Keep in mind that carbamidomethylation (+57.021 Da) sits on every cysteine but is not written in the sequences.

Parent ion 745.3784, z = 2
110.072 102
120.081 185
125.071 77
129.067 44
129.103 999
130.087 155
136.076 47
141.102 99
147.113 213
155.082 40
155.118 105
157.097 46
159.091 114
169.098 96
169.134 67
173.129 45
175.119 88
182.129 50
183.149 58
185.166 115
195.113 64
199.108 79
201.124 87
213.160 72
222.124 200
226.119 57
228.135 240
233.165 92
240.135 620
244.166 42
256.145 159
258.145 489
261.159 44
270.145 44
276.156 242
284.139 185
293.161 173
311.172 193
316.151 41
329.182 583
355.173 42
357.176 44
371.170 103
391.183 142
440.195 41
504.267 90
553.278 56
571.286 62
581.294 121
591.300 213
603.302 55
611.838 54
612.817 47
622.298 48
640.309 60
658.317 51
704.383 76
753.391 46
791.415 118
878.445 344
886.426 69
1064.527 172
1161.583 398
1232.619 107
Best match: EKAPWSSLSIDEK
Assignment confidence: 0.99
Lower-ranked matches: n/a
Mods: none
Chemical formula: C66H104N16O23
Precursor error: -2.5 ppm
Cleavages seen: 11 of 12
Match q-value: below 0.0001
From protein: Cytochrome c oxidase subunit 4 (COX4I1, A0ABI7WGZ5)
Position in protein: 75-87
Taxon: Felis catus
Neutral mass: 1488.742 Da
Residues the ladder does not order: E1-K2
Explained peaks: y1-H2O 129.10, y1-NH3 130.09, int. AP-CO 141.10, y1 147.11, W immonium 159.09, int. AP 169.10, int. SL-CO 173.13, int. SL 201.12, b2-H2O 240.14, int. PW-CO 256.15, b2 258.15, y2 276.16, int. PW 284.14, b3-H2O 311.17, int. SID 316.15, b3 329.18, int. PWS 371.17, y3 391.18, y4 504.27, int. PWSSL 571.29, y10++ 581.29, y5 591.30, int. PWSSLS 658.32, y6 704.38, y7 791.42, y8 878.45, y9 1064.53, y10 1161.58, y11 1232.62

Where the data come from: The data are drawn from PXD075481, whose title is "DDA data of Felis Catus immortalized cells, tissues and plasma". Organism: Felis catus. Resource study building a PeptideAtlas of the domestic cat proteome from immortalized feline cell lines, several tissues and serum using DDA proteomics. Tissues come from a single healthy cat, acquired as technical replicate runs; the aim is identification coverage, not comparison between groups. Sample details: material: brain tissue; health: healthy. The digestion used trypsin. Note that the data were acquired on Q Exactive HF with HCD fragmentation.